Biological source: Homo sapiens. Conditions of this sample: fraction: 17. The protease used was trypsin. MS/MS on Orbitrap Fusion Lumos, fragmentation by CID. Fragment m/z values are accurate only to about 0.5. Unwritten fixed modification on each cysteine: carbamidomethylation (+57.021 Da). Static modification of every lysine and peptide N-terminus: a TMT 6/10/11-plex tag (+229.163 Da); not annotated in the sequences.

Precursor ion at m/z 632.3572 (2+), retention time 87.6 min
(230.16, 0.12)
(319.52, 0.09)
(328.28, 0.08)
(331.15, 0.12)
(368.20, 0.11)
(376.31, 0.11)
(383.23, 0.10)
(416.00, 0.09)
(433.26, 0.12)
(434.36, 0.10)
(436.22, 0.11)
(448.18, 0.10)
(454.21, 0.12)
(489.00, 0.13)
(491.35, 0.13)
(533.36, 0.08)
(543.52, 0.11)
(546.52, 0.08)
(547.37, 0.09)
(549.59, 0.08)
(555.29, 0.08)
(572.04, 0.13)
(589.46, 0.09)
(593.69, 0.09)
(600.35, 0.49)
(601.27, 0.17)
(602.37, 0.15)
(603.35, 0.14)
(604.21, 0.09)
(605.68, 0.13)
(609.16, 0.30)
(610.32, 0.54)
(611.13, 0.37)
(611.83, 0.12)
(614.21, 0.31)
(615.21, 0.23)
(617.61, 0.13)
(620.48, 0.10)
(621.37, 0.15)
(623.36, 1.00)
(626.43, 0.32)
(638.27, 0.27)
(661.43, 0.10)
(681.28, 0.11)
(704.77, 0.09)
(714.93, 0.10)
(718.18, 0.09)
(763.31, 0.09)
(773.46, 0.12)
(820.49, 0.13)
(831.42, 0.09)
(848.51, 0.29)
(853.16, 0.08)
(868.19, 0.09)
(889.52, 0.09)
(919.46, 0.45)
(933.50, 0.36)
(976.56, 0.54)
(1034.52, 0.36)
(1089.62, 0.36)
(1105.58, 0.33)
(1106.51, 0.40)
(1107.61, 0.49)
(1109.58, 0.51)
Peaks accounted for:
- y6, 626.43
- y7, 773.46
- y8, 933.50
- b1, 331.15
- b2, 491.35
- b3, 638.27
- b5, 848.51
- b6, 919.46
- b7, 976.56
- b8, 1089.62
- y3-NH3, 328.28
- a3, 610.32
- a5, 820.49
- parent-H2O^2+, 623.36
Ranked matches:
1. TCFPLAGLR (confident, 99%)
Modified residues: only the fixed ones | Mass error: -0.8 ppm | Share of listed intensity explained: 37% | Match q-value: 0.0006 | Source protein: Rho guanine nucleotide exchange factor 17 (ARHGEF17, Q96PE2) | Stretches of unproven order: P4-L5